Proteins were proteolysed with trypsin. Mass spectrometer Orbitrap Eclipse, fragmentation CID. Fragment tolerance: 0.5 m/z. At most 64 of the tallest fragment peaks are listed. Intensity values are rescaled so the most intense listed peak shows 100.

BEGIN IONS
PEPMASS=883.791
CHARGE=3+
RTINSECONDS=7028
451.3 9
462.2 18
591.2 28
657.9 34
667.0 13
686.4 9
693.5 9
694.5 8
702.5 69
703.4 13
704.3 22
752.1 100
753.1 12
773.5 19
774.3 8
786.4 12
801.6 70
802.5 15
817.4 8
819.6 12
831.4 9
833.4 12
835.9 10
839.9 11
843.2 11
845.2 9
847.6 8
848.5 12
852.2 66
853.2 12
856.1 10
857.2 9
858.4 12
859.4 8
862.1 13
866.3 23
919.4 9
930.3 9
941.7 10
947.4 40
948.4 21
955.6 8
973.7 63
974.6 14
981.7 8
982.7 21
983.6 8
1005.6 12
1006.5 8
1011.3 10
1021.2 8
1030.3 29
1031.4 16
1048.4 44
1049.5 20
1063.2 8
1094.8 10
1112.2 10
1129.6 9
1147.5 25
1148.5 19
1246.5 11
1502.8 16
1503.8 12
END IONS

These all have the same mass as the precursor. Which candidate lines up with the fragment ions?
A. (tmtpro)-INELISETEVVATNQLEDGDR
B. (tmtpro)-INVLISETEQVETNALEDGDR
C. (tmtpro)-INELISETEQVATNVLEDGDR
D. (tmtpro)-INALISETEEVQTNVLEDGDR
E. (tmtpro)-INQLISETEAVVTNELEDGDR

E, i.e. (tmtpro)-INQLISETEAVVTNELEDGDR. b and y ions matched in the spectrum: 5 for A, 5 for B, 5 for C, 6 for D and 11 for E.

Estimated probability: 0.99
Marked peaks:
y_4 462.2
y_5 591.2
b_10-18^2 693.5
b_10^2 702.5
y_6 704.3
b_11^2 752.1
b_4 773.5
b_12^2 801.6
y_7 833.4
b_13^2 852.2
y_8 947.4
y_8 13C 948.4
b_6-18 955.6
b_15^2 973.7
b_16-18^2 1021.2
b_16^2 1030.3
y_9 1048.4
y_9 13C 1049.5
b_17^2 1094.8
y_10 1147.5
y_10 13C 1148.5
y_11 1246.5
b_11 1502.8
b_11 13C 1503.8